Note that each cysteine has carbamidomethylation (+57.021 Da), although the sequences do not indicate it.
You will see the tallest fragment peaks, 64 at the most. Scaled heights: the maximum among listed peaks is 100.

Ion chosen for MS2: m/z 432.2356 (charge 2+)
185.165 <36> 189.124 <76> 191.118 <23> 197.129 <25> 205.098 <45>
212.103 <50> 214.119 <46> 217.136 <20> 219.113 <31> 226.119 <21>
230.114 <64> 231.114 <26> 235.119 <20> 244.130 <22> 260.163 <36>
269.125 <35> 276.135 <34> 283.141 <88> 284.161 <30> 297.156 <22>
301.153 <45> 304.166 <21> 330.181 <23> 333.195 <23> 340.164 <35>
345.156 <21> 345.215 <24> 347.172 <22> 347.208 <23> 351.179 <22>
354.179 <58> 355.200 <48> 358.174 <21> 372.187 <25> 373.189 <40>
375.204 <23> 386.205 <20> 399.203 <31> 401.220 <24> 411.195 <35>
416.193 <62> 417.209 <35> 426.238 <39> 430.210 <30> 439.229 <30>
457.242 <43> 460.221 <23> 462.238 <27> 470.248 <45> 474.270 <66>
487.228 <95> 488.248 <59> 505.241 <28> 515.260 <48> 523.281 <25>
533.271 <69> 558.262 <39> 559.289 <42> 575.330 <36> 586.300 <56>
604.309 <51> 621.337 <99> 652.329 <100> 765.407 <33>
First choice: FGVSAAAAVA
Match confidence: confident
Modified residues: none
Elemental formula: C39H62N10O12
Theoretical neutral mass: 862.4549 Da
Error: +2.1 ppm
Share of listed intensity explained: 19%
Bond coverage: 6 of 9
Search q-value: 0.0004
Cleavage: one end was not made by the enzyme
Order not shown by the fragments: F1-G2, S4-A5, V9-A10
Ion assignments:
189.124	y2
533.271	b6
586.300	b7-H2O
604.309	b7
515.260	b6-H2O
205.098	b2
373.189	b4-H2O
260.163	y3
462.238	b5
304.166	b3

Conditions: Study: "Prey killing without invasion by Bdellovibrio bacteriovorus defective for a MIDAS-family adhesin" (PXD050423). Conditions of this sample: organism: Escherichia coli prey with Bdellovibrio bacteriovorus predator; strain: B. bacteriovorus HD100 Δbd0875 on E. coli S17-1; material: empty bdelloplasts enriched by Percoll gradient; genotype: predator deletion of bd0875 (MIDAS adhesin). Proteolytic enzyme: trypsin. Spectra were recorded on Q Exactive using HCD fragmentation.